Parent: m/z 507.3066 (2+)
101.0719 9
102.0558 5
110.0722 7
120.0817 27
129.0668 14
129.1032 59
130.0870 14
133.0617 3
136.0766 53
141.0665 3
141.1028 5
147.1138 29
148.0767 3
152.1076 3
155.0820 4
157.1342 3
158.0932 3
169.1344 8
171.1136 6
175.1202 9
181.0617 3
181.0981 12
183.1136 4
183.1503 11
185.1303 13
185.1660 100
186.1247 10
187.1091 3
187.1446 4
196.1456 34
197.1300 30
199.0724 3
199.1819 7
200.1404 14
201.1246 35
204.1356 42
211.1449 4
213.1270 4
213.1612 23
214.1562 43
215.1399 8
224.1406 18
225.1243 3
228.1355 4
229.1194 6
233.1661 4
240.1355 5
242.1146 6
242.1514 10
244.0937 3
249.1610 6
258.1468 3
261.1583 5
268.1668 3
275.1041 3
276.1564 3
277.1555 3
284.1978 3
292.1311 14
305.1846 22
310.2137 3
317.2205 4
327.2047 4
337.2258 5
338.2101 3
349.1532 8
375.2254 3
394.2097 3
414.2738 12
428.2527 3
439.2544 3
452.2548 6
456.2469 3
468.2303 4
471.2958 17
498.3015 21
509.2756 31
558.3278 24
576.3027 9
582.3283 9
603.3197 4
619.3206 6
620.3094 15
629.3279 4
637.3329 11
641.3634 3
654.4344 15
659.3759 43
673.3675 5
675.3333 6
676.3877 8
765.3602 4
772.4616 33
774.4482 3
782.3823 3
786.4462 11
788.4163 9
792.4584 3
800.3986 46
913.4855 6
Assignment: QIITSGPLGK
Match probability: 99%
Modifications: none
Error: +6.9 ppm
Explained intensity: 35%
Backbone bonds with an ion: 8 of 9
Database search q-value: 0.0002
Organism: Candida albicans
Observed mass: 1012.599 Da
Order not shown by the fragments: Q1-I2
Explained peaks: {"129.1032": "y1-18", "659.3759": "y7", "214.1562": "a2", "204.1356": "y2", "772.4616": "y8", "147.1138": "y1", "558.3278": "y6", "498.3015": "prec-18^2+", "224.1406": "b2-18", "471.2958": "y5", "130.0870": "y1-17", "414.2738": "y4", "242.1514": "b2", "186.1247": "y2-18", "101.0719": "a1", "582.3283": "b6-18", "242.1146": "internal SGP", "337.2258": "b3-18", "317.2205": "y3", "439.2544": "b4-17", "187.1091": "y2-17", "225.1243": "b2-17", "338.2101": "b3-17", "268.1668": "internal GPL", "641.3634": "y7-18"}

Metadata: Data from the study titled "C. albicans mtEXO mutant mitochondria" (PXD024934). The biological source of the sample is Candida albicans. Recorded for this sample: material: isolated mitochondria; extract: FASP trypsin digest. The proteins underwent trypsin digestion. Recorded with HCD fragmentation (instrument: LTQ Orbitrap Elite).